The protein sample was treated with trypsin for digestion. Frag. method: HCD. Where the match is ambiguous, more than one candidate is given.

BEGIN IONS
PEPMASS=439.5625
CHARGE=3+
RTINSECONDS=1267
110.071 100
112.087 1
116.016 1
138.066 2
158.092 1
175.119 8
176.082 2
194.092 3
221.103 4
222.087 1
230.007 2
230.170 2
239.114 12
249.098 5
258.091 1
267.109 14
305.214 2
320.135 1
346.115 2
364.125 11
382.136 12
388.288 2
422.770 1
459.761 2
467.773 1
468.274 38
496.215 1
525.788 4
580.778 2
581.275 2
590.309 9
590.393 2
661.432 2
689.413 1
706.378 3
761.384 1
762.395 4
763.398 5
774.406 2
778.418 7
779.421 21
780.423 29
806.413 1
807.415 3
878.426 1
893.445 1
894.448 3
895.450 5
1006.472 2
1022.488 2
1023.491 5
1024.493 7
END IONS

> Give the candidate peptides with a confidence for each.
{"HEDPC[+57.0215]AK[+304.2071]R": "98%"}

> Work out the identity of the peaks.
110.071  imm H
112.087  imm R-NH3
158.092  y1-NH3
175.119  y1
239.114  a2
249.098  b2-H2O
258.091  int. PC[+57.0215]
267.109  b2
305.214  whole tag
364.125  b3-H2O
382.136  b3
459.761  y5-NH3 2+
468.274  y5 2+
525.788  y6 2+
590.309  y7 2+
590.393  y2-NH3
661.432  y3-NH3

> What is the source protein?
Importin-5 (Ipo5, Q8BKC5, Mus musculus), residues 1053 to 1060; number of other genes with the same peptide: 1.

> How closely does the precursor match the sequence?
Referenced to the computed m/z of 439.5615, the error is +2.2 ppm.